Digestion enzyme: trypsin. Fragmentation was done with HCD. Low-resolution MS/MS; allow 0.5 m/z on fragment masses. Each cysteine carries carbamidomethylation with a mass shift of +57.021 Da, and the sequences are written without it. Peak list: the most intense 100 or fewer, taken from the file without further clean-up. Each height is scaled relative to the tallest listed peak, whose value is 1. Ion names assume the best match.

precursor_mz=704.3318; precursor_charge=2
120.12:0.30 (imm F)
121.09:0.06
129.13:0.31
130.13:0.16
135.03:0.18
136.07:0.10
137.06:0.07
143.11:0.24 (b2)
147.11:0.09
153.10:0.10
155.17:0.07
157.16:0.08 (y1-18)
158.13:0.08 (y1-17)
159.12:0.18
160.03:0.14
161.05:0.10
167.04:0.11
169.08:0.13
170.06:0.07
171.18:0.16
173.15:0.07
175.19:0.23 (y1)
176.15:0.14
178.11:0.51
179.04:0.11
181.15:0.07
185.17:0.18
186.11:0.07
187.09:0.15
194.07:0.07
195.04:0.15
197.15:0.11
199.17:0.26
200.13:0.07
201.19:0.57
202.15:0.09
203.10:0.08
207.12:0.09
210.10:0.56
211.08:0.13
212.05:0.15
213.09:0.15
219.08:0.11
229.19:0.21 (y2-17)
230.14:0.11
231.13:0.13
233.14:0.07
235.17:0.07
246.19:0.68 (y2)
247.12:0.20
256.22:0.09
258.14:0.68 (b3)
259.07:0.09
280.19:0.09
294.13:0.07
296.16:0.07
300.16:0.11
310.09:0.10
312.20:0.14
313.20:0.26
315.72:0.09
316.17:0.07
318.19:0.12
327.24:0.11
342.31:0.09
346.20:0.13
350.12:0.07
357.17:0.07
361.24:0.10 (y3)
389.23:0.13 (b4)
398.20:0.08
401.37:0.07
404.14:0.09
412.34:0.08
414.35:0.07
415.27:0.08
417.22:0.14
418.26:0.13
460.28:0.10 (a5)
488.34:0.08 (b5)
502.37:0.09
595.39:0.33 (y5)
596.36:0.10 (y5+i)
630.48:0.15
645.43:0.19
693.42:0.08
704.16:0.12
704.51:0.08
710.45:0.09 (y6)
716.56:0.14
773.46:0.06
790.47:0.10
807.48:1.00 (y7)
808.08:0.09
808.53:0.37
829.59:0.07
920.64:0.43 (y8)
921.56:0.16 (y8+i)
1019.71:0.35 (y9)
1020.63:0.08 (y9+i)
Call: AADMVLPDSFDAR
Chance of being right: 99%
Mods: none
Theoretical neutral mass: 1406.6500 Da
Error: -0.7 ppm
Intensity explained: 34%
Cleavages seen: 10 of 12
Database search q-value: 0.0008
Termini: one end was not made by the enzyme
Residues the ladder does not order: S9-F10